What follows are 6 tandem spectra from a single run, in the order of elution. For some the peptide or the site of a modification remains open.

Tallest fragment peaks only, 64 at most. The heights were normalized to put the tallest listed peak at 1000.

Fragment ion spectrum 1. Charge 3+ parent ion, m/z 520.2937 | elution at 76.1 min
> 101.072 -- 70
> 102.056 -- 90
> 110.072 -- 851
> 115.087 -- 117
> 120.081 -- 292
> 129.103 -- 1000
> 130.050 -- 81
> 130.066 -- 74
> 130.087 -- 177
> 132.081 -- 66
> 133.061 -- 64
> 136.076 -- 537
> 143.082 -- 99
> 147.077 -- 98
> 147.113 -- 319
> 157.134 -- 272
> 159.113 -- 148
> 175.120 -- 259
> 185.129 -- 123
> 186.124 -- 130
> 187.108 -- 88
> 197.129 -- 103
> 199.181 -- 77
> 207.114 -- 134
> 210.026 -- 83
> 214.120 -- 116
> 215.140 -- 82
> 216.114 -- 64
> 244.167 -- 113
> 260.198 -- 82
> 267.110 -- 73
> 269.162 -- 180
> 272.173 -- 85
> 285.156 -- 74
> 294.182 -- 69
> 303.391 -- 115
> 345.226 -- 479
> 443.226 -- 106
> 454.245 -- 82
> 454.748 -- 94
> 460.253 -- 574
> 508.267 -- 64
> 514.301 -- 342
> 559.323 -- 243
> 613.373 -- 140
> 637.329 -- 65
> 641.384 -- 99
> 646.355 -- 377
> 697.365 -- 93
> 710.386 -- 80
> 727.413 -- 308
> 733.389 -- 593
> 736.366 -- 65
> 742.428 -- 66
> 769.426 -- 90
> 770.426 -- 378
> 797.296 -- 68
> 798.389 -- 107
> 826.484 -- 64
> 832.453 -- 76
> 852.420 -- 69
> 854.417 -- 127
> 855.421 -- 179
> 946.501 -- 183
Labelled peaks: y1 +R (175.120) | y3 +GI (345.226) | y4 +N(deam) (460.253) | y5 +V (559.323) | y6 +S (646.355) | y7 +S (733.389) | y8 +V (832.453) | y9 +N (946.501) | b5 (514.301) | b6 +V (613.373) | b7 +N (727.413) | b8 +V (826.484) | y4-NH3 (443.226) | b3-H2O (269.162) | b7-NH3 (710.386) | internal GNI (285.156)
Call: TKGNIVNVSSVN(deam)GIR, 0.99
Calculated mass: 1557.8475 Da

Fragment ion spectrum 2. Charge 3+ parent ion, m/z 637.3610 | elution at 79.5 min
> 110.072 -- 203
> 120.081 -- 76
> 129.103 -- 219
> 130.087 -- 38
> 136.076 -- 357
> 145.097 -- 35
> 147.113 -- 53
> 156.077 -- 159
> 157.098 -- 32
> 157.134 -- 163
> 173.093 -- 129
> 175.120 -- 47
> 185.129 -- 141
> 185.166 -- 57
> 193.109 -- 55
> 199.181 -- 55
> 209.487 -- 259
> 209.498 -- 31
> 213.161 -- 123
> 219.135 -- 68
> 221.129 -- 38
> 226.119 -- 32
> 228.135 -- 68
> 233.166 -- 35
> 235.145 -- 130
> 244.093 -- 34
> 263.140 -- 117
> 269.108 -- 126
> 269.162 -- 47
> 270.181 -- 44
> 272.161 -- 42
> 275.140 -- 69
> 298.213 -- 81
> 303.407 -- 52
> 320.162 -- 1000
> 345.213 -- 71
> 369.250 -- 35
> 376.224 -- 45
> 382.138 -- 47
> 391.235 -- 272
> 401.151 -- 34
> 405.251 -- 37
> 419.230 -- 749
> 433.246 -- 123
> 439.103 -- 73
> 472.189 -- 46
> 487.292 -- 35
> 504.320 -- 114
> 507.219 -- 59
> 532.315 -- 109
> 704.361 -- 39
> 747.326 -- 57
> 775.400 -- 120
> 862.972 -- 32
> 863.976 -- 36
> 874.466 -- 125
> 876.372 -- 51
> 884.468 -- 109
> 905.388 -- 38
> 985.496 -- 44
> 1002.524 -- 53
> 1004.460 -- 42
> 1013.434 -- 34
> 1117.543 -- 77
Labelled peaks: y1 +K (147.113) | y3 +PT (345.213) | y7 (884.468) | y14 2+ (862.972) | b2 +AL (185.129) | b3 +L (298.213) | y1-H2O (129.103) | y1-NH3 (130.087) | y4-H2O 2+ (228.135) | b7-H2O 2+ (376.224) | a2 (157.134)
Call: ALLIDKDQKPQWQPTK via the M+1 peak, 0.55

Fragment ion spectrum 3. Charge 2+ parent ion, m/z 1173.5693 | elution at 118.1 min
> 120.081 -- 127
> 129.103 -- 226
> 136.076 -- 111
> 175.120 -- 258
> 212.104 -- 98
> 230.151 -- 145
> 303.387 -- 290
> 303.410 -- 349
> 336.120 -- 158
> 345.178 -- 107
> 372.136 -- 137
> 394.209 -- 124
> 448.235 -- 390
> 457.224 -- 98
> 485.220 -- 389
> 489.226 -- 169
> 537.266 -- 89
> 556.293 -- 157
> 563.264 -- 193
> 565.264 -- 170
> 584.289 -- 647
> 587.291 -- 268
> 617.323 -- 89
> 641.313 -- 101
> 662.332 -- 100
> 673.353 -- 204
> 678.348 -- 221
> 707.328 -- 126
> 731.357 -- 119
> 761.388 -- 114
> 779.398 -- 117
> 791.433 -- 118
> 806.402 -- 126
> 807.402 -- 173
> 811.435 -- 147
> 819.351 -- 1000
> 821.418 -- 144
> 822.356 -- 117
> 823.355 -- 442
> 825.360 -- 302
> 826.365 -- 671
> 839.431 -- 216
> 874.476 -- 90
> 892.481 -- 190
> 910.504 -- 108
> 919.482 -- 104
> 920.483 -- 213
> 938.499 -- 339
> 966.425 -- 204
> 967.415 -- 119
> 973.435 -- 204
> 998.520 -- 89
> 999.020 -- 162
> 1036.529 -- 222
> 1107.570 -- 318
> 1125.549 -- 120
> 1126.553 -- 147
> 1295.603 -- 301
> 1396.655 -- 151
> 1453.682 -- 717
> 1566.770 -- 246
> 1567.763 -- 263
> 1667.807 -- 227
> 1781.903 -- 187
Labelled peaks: y1 +R (175.120) | y3 +LC(cam) (448.235) | y4 +D (563.264) | y5 +V (662.332) | y8 +VQF (1036.529) | y11 +GSD (1295.603) | y12 +T (1396.655) | y13 +G (1453.682) | y14 +L (1566.770) | y15 +T (1667.807) | b2 +TK (230.151) | b3 +D (345.178) | b5 +GY (565.264) | b6 +L (678.348) | b7 +T (779.398) | b8 +L (892.481) | b11 +GTG (1107.570) | b7-H2O (761.388) | b8-H2O (874.476) | a5 (537.266) | internal DGY (336.120) | F immonium (120.081) | Y immonium (136.076) | y14 M+1 (1567.763)
Call: TKDGYLTLGTGSDVQFVDLC(cam)R via the M+1 peak, 0.90
Calculated mass: 2344.1369 Da

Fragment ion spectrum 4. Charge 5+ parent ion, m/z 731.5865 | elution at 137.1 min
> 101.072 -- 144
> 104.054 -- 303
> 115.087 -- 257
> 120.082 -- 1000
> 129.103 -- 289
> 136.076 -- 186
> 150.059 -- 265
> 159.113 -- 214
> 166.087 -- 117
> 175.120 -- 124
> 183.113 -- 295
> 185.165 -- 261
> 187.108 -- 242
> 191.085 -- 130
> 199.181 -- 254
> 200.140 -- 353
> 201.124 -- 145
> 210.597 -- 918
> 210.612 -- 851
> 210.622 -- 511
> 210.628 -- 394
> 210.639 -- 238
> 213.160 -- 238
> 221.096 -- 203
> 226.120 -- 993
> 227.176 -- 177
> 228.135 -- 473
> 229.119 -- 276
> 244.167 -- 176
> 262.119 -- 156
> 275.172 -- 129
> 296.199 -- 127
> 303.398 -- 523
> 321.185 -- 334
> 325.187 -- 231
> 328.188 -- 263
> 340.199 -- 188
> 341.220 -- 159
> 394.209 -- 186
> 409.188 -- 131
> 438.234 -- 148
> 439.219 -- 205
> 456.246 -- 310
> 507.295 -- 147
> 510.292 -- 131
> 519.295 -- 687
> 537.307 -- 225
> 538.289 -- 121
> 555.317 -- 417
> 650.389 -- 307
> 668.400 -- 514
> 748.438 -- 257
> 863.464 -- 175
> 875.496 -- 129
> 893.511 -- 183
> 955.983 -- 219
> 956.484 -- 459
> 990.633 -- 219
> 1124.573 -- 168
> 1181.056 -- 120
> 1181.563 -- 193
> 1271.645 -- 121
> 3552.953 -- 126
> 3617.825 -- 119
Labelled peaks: y2 +QK (275.172) | y4 +PF (519.295) | y6 +TK (748.438) | y7 +D (863.464) | y9 +NF (1124.573) | y10 +F (1271.645) | y15 2+ (955.983) | y19 2+ (1181.056) | b2 +QV (228.135) | b3 +L (341.220) | b4 +D (456.246) | b5 +V (555.317) | b6 +L (668.400) | b8 +PQ (893.511) | y1-H2O (129.103) | b4-H2O (438.234) | b4-NH3 (439.219) | b5-H2O (537.307) | b5-NH3 (538.289) | b6-H2O (650.389) | b8-H2O (875.496) | a1 (101.072) | a2 (200.140) | internal PQV (325.187) | internal VLD (328.188) | internal PNK (340.199) | internal FNF (409.188) | M immonium (104.054) | F immonium (120.082) | Y immonium (136.076) | y15 2+ M+1 (956.484) | y19 2+ M+1 (1181.563)
Call: QVLDVLPQVSVISMTMPNKHYFNFDTKPFQK via the M+2 peak, 0.85
Calculated mass: 3650.8629 Da

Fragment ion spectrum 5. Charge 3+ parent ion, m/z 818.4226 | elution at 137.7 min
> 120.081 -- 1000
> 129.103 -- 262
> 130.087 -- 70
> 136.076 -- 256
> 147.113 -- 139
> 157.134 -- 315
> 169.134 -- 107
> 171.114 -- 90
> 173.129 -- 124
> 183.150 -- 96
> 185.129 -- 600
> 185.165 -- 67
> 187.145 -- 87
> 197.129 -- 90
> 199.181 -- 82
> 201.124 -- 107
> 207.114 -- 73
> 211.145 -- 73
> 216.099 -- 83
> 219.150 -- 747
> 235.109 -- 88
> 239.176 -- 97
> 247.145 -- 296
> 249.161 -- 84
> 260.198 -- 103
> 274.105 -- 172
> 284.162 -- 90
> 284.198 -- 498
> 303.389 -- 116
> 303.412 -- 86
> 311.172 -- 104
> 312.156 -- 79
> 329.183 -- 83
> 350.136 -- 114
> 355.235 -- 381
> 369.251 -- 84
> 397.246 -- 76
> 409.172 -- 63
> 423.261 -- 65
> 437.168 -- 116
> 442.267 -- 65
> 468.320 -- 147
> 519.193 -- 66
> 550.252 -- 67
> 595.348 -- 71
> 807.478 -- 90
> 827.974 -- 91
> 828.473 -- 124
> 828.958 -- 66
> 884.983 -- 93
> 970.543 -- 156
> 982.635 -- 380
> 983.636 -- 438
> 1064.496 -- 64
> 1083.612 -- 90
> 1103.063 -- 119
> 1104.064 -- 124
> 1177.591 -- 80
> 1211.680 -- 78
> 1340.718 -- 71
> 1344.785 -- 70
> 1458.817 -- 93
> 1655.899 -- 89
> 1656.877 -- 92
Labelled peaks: y1 +K (147.113) | y2 +L (260.198) | y3 +Y (423.261) | y6 +KQQ (807.478) | y7 +Y (970.543) | y8 +L (1083.612) | y9 +Q (1211.680) | y10 +E (1340.718) | y14 2+ (884.983) | y18 2+ (1103.063) | b2 +VF (247.145) | y1-H2O (129.103) | y1-NH3 (130.087) | a2 (219.150) | internal SDA (274.105) | internal FSD (350.136) | internal SDAY (437.168) | F immonium (120.081) | Y immonium (136.076)
Call: VFSDAYLSDLEQLYKQQYLK via the M+2 peak, 0.99
Calculated mass: 2450.2369 Da

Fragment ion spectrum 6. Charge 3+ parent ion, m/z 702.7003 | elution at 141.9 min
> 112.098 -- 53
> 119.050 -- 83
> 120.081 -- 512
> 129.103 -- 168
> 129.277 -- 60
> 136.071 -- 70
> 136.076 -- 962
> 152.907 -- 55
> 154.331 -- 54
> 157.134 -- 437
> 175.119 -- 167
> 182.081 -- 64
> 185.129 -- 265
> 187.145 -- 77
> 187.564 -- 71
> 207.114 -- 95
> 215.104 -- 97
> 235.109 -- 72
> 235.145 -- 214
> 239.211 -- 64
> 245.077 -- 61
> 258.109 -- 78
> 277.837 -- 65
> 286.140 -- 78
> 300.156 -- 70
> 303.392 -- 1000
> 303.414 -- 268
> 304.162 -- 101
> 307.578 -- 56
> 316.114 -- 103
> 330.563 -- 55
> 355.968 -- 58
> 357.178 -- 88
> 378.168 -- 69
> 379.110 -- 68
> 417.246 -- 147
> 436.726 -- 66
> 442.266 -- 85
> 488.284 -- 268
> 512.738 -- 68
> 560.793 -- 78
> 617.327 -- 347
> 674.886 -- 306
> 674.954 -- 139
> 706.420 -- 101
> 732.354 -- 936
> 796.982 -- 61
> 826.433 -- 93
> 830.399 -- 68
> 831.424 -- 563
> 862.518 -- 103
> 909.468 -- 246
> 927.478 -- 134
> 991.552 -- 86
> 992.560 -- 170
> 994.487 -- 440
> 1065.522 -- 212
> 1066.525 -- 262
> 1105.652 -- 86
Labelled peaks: y1 +R (175.119) | y2 +E (304.162) | y3 +I (417.246) | y4 +A (488.284) | y5 +E (617.327) | y6 +D (732.354) | y7 +V (831.424) | y8 +Y (994.487) | y9 +A (1065.522) | b2 +AL (185.129) | b3 +D (300.156) | b4 +G (357.178) | b8 (826.433) | b9 +T (927.478) | b9-H2O (909.468) | a2 (157.134) | internal AY-CO (207.114) | internal VD (215.104) | internal AY (235.109) | internal DE (245.077) | internal QE (258.109) | internal LDG (286.140) | internal DEA (316.114) | internal YVD (378.168) | Y immonium (136.076) | y9 M+1 (1066.525)
Call: ALDGIQEVTLAYVDEAIER via the M+1 peak, 0.99
Calculated mass: 2104.0688 Da

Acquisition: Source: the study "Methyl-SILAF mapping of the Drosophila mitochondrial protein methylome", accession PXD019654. The biological material was derived from Drosophila melanogaster. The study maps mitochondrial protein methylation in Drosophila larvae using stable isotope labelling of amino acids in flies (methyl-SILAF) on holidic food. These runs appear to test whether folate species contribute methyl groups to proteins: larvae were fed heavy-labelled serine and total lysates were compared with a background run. Protein cleavage by trypsin. Peptide fragmentation: HCD.